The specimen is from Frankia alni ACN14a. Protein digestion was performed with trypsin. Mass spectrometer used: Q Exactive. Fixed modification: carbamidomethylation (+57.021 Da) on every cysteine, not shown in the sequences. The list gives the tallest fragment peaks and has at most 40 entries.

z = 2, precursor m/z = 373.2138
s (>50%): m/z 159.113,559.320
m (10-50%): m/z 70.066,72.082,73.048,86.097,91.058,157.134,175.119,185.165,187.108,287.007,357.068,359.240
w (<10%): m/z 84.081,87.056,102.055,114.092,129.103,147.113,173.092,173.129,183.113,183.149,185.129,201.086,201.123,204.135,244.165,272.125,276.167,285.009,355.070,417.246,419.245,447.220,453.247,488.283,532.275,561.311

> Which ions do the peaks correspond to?
175.119: y1 +R
359.240: y3 +AL
488.283: y4 +E
559.320: y5 +A
187.108: b2 +SV
159.113: a2
157.134: internal-AL-CO
173.092: internal-AE-CO
185.129: internal-AL
201.086: internal-AE
272.125: internal-AEA
72.082: V immonium
86.097: L/I immonium
102.055: E immonium

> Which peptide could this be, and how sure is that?
  SVAEALR, 95%

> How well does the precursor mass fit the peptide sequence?
By calculation the m/z is 373.2138, which means an error of +0.1 ppm.

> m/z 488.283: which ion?
m/z 488.283 is y4: the last 4 residues (EALR), charge 1+.

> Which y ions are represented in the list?
y1, y3, y4 and y5.